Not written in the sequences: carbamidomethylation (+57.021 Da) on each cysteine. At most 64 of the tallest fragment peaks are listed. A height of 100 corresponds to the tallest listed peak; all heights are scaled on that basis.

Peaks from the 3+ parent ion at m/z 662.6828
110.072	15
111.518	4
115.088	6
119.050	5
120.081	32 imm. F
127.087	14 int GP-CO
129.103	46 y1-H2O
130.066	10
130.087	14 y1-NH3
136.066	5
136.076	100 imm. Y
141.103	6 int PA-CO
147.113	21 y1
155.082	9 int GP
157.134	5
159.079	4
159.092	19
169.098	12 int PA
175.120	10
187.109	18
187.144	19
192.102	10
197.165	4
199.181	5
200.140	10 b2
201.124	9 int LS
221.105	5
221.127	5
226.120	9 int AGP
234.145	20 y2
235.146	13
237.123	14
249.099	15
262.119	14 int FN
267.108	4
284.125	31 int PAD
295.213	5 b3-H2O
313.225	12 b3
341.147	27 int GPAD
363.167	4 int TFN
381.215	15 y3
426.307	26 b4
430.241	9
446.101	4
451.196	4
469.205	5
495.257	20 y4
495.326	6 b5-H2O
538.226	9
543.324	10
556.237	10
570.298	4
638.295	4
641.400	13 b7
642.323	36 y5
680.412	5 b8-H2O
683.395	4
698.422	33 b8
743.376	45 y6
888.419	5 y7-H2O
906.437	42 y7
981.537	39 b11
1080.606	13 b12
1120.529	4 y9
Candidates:
- KALLSGAGPADVYTFNFSK	very high
Modifications: none
Calculated monoisotopic mass: 1985.0258 Da
Precursor mass error: +0.4 ppm
Source protein: DNA repair protein XRCC4 (XRCC4, Q13426)
Neutral mass: 1985.027 Da
Order not fixed by the main ion series: K1-A2, S5-A7, P9-A10

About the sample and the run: Species sampled: Homo sapiens. The digesting enzyme was trypsin. Spectra were acquired by HCD fragmentation.